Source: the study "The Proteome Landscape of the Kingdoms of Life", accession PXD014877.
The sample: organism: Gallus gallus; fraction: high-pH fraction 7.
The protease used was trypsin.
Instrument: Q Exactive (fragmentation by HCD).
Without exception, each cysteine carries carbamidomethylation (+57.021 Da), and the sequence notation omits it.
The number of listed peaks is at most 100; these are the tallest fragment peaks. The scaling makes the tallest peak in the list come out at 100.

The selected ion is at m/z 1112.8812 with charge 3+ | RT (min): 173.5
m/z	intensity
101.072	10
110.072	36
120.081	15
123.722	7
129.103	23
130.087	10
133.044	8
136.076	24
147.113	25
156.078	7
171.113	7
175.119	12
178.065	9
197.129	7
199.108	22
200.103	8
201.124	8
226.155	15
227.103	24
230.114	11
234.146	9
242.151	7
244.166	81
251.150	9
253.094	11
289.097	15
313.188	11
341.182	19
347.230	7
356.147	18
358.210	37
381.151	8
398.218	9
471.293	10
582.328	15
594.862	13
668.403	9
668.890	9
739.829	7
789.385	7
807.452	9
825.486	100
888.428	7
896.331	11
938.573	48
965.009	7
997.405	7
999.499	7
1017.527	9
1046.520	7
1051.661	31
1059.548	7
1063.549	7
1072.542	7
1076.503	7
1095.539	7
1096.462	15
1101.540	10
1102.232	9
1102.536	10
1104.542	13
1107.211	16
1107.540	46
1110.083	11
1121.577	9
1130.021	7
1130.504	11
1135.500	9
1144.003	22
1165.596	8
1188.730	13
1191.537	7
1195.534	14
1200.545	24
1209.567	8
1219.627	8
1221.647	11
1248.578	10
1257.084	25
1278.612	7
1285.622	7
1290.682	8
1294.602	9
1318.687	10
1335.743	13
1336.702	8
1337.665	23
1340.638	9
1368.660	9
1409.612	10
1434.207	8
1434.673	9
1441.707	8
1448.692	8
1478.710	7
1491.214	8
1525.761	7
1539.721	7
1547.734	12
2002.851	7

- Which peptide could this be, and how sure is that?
  CQGGNNAGHTVVVDGKEYDFHLLPSGIINPK
Probability correct: 0.99

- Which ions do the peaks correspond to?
  101.07: imm Q
110.07: imm H
120.08: imm F
129.10: y1-H2O
130.09: y1-NH3
133.04: a1
136.08: imm Y
147.11: y1
171.11: int(GI)
201.12: int(TV)
226.16: y2-H2O
244.17: y2
251.15: int(HL)
289.10: b2
341.18: y3-NH3
358.21: y3
398.22: int(FHL)
471.29: y4
582.33: int(PSGIIN)
594.86: y11++
668.40: y12++
807.45: y14++
825.49: y8
896.33: b9
938.57: y9
997.41: b10
1051.66: y10
1059.55: y30+++
1096.46: b11
1107.21: precursor-NH3+++
1107.54: precursor-NH3+++ M+1
1188.73: y11
1191.54: b22-NH3++
1195.53: b12
1294.60: b13
1409.61: b14